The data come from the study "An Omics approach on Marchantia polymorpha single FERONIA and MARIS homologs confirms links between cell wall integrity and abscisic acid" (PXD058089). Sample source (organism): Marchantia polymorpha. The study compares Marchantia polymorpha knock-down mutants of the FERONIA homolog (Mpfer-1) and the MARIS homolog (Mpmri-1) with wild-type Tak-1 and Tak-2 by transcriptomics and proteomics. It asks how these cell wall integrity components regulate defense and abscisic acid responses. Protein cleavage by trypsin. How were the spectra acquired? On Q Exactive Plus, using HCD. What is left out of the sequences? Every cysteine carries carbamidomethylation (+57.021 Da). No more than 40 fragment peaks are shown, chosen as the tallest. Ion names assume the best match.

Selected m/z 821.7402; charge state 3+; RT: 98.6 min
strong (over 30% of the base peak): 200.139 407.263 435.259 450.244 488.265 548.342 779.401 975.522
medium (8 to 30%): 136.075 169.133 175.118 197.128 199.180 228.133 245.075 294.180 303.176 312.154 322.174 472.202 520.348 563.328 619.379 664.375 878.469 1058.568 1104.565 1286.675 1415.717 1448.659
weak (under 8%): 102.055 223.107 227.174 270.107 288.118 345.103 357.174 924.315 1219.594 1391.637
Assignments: immonium E = 102.055; immonium Y = 136.075; int PV-CO = 169.133; y1 = 175.118; int PV = 197.128; int LL-CO = 199.180; int LL = 227.174; int DE = 245.075; int AES-H2O = 270.107; int AES = 288.118; y2 = 303.176; int PVD = 312.154; b3-NH3 = 322.174; int GGDD = 345.103; b4-NH3 = 435.259; y3 = 450.244; y8++ = 488.265; b5-NH3 = 548.342; y4 = 563.328; b6-NH3 = 619.379; y5 = 664.375; y6 = 779.401; y7 = 878.469; y8 = 975.522; y9 = 1104.565; y10 = 1219.594; y12 = 1391.637; y13 = 1448.659
Likeliest peptide: QPLLIAESYGGDDEPVDTIFQR
Probability: 0.99
Not ruled out: n/a
Modifications: none
Elemental formula: C109H167N27O38
Monoisotopic mass: 2462.1965 Da
Mass error: +0.9 ppm
Explained intensity: 73%
Bonds covered: 12 of 21
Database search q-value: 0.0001
From protein: Flavodoxin-like domain-containing protein (AXG93_4461s1430, A0A176WRJ6)
Protein's organism: Marchantia polymorpha
Stretches of unproven order: Q1-Y9, G11-D12